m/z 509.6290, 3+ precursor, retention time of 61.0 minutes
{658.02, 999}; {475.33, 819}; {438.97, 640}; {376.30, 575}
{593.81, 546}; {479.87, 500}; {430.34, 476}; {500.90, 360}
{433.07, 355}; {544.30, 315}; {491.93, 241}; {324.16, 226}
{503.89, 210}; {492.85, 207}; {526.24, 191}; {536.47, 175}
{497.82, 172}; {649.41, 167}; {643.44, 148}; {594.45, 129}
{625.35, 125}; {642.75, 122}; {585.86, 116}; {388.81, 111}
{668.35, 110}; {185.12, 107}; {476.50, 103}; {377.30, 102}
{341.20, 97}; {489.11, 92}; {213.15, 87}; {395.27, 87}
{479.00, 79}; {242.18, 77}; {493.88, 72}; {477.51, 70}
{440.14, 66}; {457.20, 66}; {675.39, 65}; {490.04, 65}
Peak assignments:
376.30 → y1+
430.34 → y5++
479.87 → y6++
536.47 → y7++
593.81 → y8++
658.02 → y9++
438.97 → y9+++
213.15 → b2+
341.20 → b3+
668.35 → b6+
185.12 → a2+
324.16 → b3-NH3+ or y3++
503.89 → p-H2O+++
377.30 → y1+ isotope
Best match: VLQDLVPDDRK(tmt)
ID confidence: 0.99
Modified residues: a TMT 6/10/11-plex tag on K11 | Chemical formula: C64[13C]4H116N17[15N]O21 | Calculated mass: 1525.8667 Da | Precursor mass error: -1.0 ppm | Matched intensity: 52% | Precursor neutral mass: 1525.865 Da | Order not fixed by the main ion series: V1-L2, P7-R10

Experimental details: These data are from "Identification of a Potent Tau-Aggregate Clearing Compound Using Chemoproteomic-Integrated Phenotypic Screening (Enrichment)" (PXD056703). The sample material stems from Homo sapiens. Live SH-SY5Y cells treated with probe (5 µM) ± competitor (25 µM) 30 min; lysis, CuAAC click to biotin-azide, MeOH/CHCl3 precipitation, reduction/alkylation, streptavidin enrichment, on-bead trypsin digestion, TMT labelling, fractionation; Orbitrap Fusion Lumos. The sample: strain: SH-SY5Y; material: cell lysate; extract: streptavidin enrichment of probe-labelled proteins. Digestion: trypsin. Fragmentation by CID; spectra measured on Orbitrap Fusion Lumos. Low-resolution MS/MS; allow 0.5 m/z on fragment masses.